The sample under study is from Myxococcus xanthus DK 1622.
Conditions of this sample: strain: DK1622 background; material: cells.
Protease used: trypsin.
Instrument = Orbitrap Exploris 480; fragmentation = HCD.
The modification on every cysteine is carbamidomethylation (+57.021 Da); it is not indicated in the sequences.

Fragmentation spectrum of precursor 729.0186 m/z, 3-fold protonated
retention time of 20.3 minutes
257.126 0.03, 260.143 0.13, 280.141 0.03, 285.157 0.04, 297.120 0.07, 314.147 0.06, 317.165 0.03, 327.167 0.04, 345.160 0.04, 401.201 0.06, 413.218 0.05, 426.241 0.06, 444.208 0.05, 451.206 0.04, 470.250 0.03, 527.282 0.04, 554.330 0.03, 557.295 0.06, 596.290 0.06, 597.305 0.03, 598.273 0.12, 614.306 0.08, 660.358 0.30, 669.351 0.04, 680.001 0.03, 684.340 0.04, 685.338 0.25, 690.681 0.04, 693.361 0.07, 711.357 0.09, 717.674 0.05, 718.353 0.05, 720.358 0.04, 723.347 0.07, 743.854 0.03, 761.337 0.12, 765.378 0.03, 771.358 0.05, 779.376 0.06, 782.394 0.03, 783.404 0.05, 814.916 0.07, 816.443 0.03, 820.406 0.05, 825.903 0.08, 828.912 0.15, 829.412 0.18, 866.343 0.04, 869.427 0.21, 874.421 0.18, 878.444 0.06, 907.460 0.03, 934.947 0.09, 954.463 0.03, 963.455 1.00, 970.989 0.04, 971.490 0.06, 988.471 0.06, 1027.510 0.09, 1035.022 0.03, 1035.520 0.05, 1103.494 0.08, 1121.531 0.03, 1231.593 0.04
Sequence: MKGMSSEDARFELEQATVR - strong
PTMs: none | Formula: C90H149N27O32S2 | Calculated mass: 2184.0303 Da | Explained intensity: 44% | Cleavages seen: 7 of 18 | Source protein: ATP synthase epsilon chain (atpC, Q1CX38) | Order taken from the database: E7-D8, A9-R19
Annotation: y11(2+) 660.358 | y13(2+) 782.394 | y14(2+) 825.903 | y15(2+) 869.427 | y16(2+) 934.947 | y17(2+) 963.455 | y18(2+) 1027.510 | y18(3+) 685.338 | b2 260.143 | b3 317.165 | b8 866.343 | y17-H2O(2+) 954.463 | precursor-NH3(3+) 723.347